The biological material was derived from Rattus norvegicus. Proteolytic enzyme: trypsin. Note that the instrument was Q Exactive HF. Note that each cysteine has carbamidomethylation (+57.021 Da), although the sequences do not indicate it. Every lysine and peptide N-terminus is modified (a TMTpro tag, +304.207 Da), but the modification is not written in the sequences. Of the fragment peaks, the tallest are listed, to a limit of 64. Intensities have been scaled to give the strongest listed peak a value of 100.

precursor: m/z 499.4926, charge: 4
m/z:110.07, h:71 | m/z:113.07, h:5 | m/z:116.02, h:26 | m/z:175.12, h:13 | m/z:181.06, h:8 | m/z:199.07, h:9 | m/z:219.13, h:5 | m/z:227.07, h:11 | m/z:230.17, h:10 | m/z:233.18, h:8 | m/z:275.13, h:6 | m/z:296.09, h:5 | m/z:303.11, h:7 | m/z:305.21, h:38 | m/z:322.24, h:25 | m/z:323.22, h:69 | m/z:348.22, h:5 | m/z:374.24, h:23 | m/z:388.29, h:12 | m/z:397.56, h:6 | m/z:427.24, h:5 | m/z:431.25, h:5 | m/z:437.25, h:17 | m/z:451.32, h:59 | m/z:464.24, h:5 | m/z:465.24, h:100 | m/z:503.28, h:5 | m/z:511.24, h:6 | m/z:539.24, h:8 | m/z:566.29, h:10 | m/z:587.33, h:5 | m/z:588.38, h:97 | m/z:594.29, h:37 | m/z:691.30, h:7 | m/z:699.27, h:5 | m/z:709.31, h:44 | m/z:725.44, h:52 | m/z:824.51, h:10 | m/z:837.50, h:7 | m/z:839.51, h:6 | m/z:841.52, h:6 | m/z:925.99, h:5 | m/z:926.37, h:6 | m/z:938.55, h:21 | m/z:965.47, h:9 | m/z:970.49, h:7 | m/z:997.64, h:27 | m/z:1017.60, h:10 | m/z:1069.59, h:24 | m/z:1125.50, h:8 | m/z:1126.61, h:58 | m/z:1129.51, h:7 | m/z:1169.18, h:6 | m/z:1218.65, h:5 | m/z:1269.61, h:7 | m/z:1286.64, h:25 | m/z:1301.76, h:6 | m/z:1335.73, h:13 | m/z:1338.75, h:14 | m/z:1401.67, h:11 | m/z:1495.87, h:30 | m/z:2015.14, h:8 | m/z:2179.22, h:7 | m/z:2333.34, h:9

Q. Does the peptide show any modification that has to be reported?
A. No.

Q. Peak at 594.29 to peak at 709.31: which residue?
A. Observed 115.02, residue mass 115.03, matched to aspartate (D).

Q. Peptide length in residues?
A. 11 residues.

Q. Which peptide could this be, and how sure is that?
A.
- CEDCGMNVHHK [0.99]

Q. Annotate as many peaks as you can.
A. 110.07 = Imm-H | 275.13 = int HH | 303.11 = int GMN | 305.21 = whole tag | 437.25 = a1 | 451.32 = y1 | 465.24 = b1 | 566.29 = a2 | 588.38 = y2 | 594.29 = b2 | 691.30 = b3-18 | 709.31 = b3 | 725.44 = y3 | 824.51 = y4 | 926.37 = b5 | 938.55 = y5 | 1069.59 = y6 | 1126.61 = y7 | 1269.61 = y8-17 | 1286.64 = y8 | 1401.67 = y9

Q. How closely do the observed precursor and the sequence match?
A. Calculated m/z 499.4927 implies an error of -0.2 ppm.

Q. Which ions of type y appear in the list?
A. y1, y2, y3, y4, y5, y6, y7, y8 and y9.

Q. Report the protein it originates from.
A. Protein kinase C delta type (Prkcd, P09215), residues 261 to 271.